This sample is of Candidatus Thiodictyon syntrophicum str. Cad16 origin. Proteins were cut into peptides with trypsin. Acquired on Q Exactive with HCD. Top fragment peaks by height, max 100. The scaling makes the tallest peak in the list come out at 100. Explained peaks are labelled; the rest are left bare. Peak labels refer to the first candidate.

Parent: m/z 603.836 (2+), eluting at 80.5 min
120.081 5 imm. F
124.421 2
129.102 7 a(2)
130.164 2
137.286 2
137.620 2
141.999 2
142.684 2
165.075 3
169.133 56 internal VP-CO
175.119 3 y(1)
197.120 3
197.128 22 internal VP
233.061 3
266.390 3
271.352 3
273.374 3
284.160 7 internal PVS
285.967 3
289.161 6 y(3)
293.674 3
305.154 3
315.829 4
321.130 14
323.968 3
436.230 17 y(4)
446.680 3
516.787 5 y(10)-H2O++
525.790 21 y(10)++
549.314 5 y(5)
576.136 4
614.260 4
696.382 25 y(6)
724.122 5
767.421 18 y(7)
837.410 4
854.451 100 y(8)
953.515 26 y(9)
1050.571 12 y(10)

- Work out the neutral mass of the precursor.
  The expression (m/z − 1.00728) × 2 evaluates to 1205.657 Da.

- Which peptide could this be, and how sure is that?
  GVPVSAFLFGGR
ID confidence: 0.99
Close rivals: none

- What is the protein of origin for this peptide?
  Phosphoenolpyruvate carboxykinase [GTP] (pckG, A0A2K8UD43), residues 411 to 422.

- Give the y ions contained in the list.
  y1, y3, y4, y5, y6, y7, y8, y9 and y10.